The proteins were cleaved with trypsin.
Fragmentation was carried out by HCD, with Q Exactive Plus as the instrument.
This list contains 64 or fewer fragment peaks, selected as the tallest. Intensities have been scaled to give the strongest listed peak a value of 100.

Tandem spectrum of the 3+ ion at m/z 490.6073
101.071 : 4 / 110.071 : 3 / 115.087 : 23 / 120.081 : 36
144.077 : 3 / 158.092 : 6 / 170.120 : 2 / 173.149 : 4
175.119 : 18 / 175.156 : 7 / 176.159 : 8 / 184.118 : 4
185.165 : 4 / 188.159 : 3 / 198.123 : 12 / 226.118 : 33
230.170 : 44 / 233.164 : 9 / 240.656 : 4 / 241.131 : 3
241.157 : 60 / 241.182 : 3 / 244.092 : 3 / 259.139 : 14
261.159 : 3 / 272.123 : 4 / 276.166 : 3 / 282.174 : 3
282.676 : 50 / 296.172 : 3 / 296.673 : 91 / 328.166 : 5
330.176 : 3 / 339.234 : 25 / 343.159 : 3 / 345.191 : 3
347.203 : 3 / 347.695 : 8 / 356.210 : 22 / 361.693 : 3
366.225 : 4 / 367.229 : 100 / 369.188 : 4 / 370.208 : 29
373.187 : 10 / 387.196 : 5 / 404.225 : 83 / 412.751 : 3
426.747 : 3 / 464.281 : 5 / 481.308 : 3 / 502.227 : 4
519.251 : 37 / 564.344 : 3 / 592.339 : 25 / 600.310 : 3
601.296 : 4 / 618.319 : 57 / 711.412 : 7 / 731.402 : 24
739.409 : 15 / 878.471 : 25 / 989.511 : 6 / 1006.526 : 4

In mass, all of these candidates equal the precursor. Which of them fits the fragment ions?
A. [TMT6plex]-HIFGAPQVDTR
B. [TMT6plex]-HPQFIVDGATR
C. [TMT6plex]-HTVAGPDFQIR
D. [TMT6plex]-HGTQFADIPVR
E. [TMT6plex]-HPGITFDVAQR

Answer: B
Match counts for b and y ions: 7 for A, 17 for B, 4 for C, 3 for D and 6 for E.

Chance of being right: 0.99
Fragment assignments: 175.119 = y1, 276.166 = y2, 347.203 = y3, 404.225 = y4, 519.251 = y5, 618.319 = y6, 731.402 = y7, 878.471 = y8, 1006.526 = y9, 367.229 = b1, 184.118 = b1²⁺, 464.281 = b2, 592.339 = b3, 296.673 = b3²⁺, 739.409 = b4, 370.208 = b4²⁺, 426.747 = b5²⁺, 158.092 = y1-NH3, 259.139 = y2-NH3, 330.176 = y3-NH3, 387.196 = y4-NH3, 502.227 = y5-NH3, 600.310 = y6-H2O, 601.296 = y6-NH3, 989.511 = y9-NH3, 361.693 = b4-NH3²⁺, 339.234 = a1, 564.344 = a3, 711.412 = a4, 198.123 = PQ-CO internal, 226.118 = PQ internal, 233.164 = FI-CO internal, 244.092 = DGA internal, 261.159 = FI internal, 272.123 = VDG internal, 343.159 = VDGA internal, 373.187 = PQF internal, 101.071 = Imm-Q, 110.071 = Imm-H, 120.081 = Imm-F, 230.170 = whole tag